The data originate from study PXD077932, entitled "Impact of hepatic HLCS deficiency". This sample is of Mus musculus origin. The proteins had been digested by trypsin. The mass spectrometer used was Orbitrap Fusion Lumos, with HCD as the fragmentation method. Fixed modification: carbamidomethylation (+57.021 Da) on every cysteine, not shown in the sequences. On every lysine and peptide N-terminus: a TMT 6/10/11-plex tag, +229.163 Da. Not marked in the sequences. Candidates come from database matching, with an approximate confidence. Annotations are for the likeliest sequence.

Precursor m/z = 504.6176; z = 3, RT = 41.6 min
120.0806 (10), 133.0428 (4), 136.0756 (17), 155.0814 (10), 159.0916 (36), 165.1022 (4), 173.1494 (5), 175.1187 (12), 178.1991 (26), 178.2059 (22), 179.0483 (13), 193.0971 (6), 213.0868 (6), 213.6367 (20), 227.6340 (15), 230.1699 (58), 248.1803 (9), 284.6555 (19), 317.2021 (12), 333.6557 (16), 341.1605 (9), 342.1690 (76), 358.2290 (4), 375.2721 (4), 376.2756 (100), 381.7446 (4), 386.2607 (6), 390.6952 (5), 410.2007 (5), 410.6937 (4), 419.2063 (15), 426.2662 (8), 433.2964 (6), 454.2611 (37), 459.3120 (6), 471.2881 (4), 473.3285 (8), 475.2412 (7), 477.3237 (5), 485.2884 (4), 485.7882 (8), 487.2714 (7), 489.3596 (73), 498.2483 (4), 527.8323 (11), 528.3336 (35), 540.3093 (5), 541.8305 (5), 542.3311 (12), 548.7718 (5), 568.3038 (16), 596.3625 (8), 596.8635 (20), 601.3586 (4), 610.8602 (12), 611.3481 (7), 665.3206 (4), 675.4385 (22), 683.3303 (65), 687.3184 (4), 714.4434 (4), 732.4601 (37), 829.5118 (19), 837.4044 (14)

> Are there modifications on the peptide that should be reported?
Negative.

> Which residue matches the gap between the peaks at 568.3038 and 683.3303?
The separation is 115.0265, consistent with aspartate (D) at residue mass 115.0269.

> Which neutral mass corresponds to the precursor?
Mass (neutral) 1510.831 Da, computed as (m/z − 1.00728) × 3.

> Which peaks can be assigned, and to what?
int(PG) = 155.08, immonium W = 159.09, int(DP) = 213.09, b(2)++ = 227.63, whole tag = 230.17, b(3)++ = 284.66, b(1) = 317.20, b(4)-NH3++ = 333.66, int(PGW) = 341.16, b(4)++ = 342.17, y(1) = 376.28, b(5)++ = 390.70, b(6)-H2O++ = 410.20, b(6)-NH3++ = 410.69, b(6)++ = 419.21, a(2) = 426.27, b(2) = 454.26, y(2) = 489.36, a(3) = 540.31, b(3) = 568.30, b(4)-H2O = 665.32, y(3) = 675.44, b(4) = 683.33, y(4) = 732.46, y(5) = 829.51, b(6) = 837.40

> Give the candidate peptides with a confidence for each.
#1 SHNDPGWLK (0.98)

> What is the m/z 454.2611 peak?
m/z 454.2611 is identified as b(2), representing the first 2 residues (SH), charge 1+.